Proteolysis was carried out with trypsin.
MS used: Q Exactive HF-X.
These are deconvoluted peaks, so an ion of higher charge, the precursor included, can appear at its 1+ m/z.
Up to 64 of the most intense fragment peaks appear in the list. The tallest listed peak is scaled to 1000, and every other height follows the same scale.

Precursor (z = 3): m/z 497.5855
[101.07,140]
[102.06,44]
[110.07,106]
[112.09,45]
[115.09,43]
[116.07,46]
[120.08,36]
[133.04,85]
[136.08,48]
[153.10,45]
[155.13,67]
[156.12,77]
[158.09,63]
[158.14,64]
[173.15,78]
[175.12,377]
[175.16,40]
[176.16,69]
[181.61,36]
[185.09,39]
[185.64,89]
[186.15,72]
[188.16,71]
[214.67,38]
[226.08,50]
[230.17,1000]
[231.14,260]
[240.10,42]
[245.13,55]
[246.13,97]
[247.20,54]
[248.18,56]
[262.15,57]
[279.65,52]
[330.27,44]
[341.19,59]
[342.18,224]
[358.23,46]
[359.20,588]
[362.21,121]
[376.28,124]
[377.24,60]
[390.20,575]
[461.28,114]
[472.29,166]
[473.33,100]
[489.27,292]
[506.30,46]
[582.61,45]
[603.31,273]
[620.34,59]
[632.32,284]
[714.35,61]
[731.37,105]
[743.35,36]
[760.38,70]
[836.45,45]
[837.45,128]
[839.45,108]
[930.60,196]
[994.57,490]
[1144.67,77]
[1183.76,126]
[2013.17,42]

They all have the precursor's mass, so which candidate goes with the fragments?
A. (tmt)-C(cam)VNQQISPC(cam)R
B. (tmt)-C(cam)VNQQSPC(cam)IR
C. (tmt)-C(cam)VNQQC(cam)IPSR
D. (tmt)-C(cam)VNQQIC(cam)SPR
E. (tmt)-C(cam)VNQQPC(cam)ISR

Option C. Series b and y, matched ions: 7 for A, 7 for B, 10 for C, 8 for D and 8 for E.

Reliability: 99%
Assignments: 230.17 intact tag, 359.20 y3, 390.20 b1, 175.12 y1, 489.27 b2, 632.32 y5, 603.31 b3, 342.18 y3-NH3, 472.29 y4, 101.07 Q immonium, 362.21 a1, 461.28 a2, 731.37 b4, 133.04 C(cam) immonium, 760.38 y6, 158.09 y1-NH3, 714.35 b4-NH3, 341.19 y3-H2O, 262.15 y2, 245.13 y2-NH3, 112.09 R-NH3 immonium, 185.09 int(PS), 743.35 y6-NH3